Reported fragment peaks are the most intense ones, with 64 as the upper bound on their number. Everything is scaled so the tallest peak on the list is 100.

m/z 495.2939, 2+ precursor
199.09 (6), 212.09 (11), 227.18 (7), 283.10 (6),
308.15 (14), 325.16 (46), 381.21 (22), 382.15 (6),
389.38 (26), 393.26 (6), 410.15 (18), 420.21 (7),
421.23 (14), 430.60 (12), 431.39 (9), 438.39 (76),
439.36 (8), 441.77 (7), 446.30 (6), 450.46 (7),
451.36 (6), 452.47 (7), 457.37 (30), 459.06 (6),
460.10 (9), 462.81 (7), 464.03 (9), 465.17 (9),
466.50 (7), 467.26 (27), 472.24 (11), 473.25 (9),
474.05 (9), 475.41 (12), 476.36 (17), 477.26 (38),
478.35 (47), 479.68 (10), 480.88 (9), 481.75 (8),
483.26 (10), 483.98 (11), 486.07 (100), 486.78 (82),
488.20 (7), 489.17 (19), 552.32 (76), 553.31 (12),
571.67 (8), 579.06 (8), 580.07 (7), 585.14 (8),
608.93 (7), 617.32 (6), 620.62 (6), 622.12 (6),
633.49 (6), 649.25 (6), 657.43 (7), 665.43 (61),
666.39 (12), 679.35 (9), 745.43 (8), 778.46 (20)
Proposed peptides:
  NPLIYTLR	0.60
  NPIIYTLR	0.35
Assigned peaks for the leading candidate: 486.07 = precursor-H2O^2, 552.32 = y4, 438.39 = y7^2 or b4, 665.43 = y5, 325.16 = b3, 389.38 = y3, 778.46 = y6, 421.23 = b4-NH3, 308.15 = b3-NH3, 666.39 = y5 13C, 553.31 = y4 13C, 212.09 = b2, 420.21 = b4-H2O

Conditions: Conditions of this sample: run type: standard; material: synthetic tryptic peptide pool. Fragmentation: CID; instrument: Orbitrap Fusion ETD. Fragment tolerance: 0.5 m/z. The peptides are synthetic standards.